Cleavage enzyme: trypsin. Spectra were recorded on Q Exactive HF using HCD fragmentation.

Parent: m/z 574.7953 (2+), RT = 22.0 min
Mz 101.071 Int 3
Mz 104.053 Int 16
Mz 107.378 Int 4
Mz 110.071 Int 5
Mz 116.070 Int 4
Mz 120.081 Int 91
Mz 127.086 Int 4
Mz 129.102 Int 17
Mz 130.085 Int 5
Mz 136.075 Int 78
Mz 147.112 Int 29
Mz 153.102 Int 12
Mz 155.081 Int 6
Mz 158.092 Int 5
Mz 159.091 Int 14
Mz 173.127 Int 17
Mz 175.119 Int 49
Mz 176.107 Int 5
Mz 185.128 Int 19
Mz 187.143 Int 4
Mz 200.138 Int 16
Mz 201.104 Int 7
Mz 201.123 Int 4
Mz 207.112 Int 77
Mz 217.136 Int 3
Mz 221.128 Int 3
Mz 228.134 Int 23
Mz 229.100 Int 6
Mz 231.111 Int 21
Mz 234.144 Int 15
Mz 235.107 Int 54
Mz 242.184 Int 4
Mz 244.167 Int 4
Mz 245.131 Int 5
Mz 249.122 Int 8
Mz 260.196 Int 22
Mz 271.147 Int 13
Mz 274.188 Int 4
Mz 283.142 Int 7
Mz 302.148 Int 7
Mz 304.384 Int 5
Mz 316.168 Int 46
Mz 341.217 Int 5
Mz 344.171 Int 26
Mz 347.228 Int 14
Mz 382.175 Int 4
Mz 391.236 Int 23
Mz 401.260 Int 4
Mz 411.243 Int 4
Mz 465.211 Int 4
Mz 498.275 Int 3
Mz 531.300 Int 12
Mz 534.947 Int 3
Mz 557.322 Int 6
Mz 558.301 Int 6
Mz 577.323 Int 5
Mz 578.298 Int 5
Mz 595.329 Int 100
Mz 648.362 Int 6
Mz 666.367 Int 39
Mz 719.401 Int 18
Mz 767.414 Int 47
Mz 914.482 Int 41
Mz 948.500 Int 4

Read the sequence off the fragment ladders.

Precursor m/z 574.7953 at 2+ works out to 1147.576 Da neutral mass.

The y series is read from the C-terminus and starts from water plus a proton (19.018):
y1 175.119: +156.101 = R
y2 274.188: +99.069 = V
y3 411.243: +137.055 = H
y4 498.275: +87.032 = S
y5 595.329: +97.054 = P
y6 666.367: +71.038 = A
y7 767.414: +101.047 = T
y8 914.482: +147.068 = F
What remains between the final y ion and the whole peptide (MH+)? 234.10 = possibly A + Y, or F + S, or H + P

b series (read from the N-terminus; start 1.007, a proton):
b2 235.107: +234.100 = possibly A + Y, or F + S, or H + P
b3 382.175: +147.068 = F

Combined: [234.100]FTAPSHVR. These steps give only the mass of each gap.

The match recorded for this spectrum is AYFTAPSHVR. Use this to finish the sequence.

AY accounts for the 234.100 gap (calc. 234.100).
Its calculated mass is 1147.577 Da, and the precursor gives 1147.576.

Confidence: 0.99
Interpreted peaks:
m/z 595.329: y5+
m/z 120.081: imm(F)
m/z 136.075: imm(Y)
m/z 207.112: a2+
m/z 235.107: b2+
m/z 175.119: y1+
m/z 767.414: y7+
m/z 914.482: y8+
m/z 666.367: y6+
m/z 231.111: int FT-H2O
m/z 249.122: int FT
m/z 648.362: y6-H2O+
m/z 110.071: imm(H)
m/z 158.092: y1-NH3+
m/z 577.323: y5-H2O+
m/z 578.298: y5-NH3+
m/z 382.175: b3+
m/z 465.211: b4-H2O+
m/z 274.188: y2+
m/z 411.243: y3+
m/z 498.275: y4+
m/z 221.128: int FT-CO